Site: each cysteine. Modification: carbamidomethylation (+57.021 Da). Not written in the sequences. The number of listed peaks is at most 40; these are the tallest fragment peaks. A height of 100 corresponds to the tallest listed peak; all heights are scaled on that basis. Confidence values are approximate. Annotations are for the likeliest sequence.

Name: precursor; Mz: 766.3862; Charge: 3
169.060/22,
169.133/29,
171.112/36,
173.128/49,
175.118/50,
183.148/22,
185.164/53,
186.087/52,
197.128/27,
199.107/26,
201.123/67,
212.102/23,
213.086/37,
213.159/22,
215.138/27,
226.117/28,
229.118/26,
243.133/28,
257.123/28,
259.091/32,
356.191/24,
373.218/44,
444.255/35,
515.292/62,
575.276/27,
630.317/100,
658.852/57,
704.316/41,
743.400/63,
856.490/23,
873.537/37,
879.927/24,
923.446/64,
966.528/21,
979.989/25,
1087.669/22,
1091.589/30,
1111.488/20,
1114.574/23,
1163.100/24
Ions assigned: 175.118 is y1 +R, 373.218 is y3 +PT, 444.255 is y4 +A, 515.292 is y5 +A, 630.317 is y6 +D, 743.400 is y7 +L, 856.490 is y8 +L, 1114.574 is y10 +EE, 259.091 is b2 +EE, 356.191 is y3-NH3
Leading candidate: EEPKLEGAESLEELLDAAPTR - 0.90
Elemental formula: C98H161N25O38
Calculated monoisotopic mass: 2296.1434 Da
Matched intensity: 32%
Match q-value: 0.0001
Source protein: Diaphanous related formin 1 (DIAPH1, A0A671U8B6)
Protein positions: 371-391
Taxon: Sparus aurata
Precursor neutral mass: 2296.137 Da
Residues whose order the peaks leave open: P3-L11, P19-T20

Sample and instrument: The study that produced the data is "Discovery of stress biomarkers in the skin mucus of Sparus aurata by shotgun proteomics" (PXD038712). The specimen is from Sparus aurata. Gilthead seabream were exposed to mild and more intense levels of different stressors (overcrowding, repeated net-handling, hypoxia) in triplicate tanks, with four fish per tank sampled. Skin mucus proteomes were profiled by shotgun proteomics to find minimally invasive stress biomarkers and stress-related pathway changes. The sample: material: skin mucus; treatment: hypoxia. The proteins underwent trypsin digestion. Instrument | Q Exactive.